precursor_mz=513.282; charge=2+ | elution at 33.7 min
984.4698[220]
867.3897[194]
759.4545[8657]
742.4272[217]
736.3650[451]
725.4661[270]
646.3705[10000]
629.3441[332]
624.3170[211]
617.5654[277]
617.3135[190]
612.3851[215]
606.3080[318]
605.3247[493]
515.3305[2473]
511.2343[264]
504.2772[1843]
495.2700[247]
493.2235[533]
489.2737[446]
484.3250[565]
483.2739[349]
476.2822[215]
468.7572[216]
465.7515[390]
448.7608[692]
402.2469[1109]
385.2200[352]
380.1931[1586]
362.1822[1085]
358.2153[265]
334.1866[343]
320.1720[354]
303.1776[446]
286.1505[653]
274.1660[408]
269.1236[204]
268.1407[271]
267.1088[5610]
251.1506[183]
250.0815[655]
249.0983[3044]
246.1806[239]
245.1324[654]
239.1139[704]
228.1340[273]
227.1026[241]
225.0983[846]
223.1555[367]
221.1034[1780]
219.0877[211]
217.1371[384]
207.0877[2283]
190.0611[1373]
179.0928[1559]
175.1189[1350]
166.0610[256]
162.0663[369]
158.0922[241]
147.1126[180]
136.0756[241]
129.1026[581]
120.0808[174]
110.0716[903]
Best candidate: [+42.0106]-SHIMLVQR (99%)
Modifications: acetylation on the N-terminus
Chemical formula: C44H76N14O12S
Cleavages seen: 7 of 7
Species: Homo sapiens
Precursor neutral mass: 1024.549 Da
Assigned peaks:
984.4698[220] [none]
867.3897[194] [none]
759.4545[8657] [y6]
742.4272[217] [y6-NH3]
736.3650[451] [none]
725.4661[270] [none]
646.3705[10000] [y5]
629.3441[332] [y5-NH3]
624.3170[211] [b5]
617.5654[277] [none]
617.3135[190] [none]
612.3851[215] [none]
606.3080[318] [b5-H2O]
605.3247[493] [none]
515.3305[2473] [y4]
511.2343[264] [b4]
504.2772[1843] [parent-H2O 2+]
495.2700[247] [none]
493.2235[533] [b4-H2O]
489.2737[446] [none]
484.3250[565] [none]
483.2739[349] [none]
476.2822[215] [none]
468.7572[216] [none]
465.7515[390] [none]
448.7608[692] [y7 2+]
402.2469[1109] [y3]
385.2200[352] [y3-NH3]
380.1931[1586] [b3]
362.1822[1085] [b3-H2O]
358.2153[265] [internal IML]
334.1866[343] [none]
320.1720[354] [none]
303.1776[446] [y2]
286.1505[653] [y2-NH3]
274.1660[408] [none]
269.1236[204] [none]
268.1407[271] [none]
267.1088[5610] [b2]
251.1506[183] [internal HI]
250.0815[655] [none]
249.0983[3044] [b2-H2O]
246.1806[239] [none]
245.1324[654] [internal IM]
239.1139[704] [a2]
228.1340[273] [internal VQ]
227.1026[241] [none]
225.0983[846] [none]
223.1555[367] [internal HI-CO]
221.1034[1780] [none]
219.0877[211] [none]
217.1371[384] [internal IM-CO]
207.0877[2283] [none]
190.0611[1373] [none]
179.0928[1559] [none]
175.1189[1350] [y1]
166.0610[256] [none]
162.0663[369] [none]
158.0922[241] [y1-NH3]
147.1126[180] [none]
136.0756[241] [none]
129.1026[581] [none]
120.0808[174] [none]
110.0716[903] [imm H]

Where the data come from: This one is from Homo sapiens. Digestion of the proteins employed trypsin. The spectra were recorded with HCD fragmentation.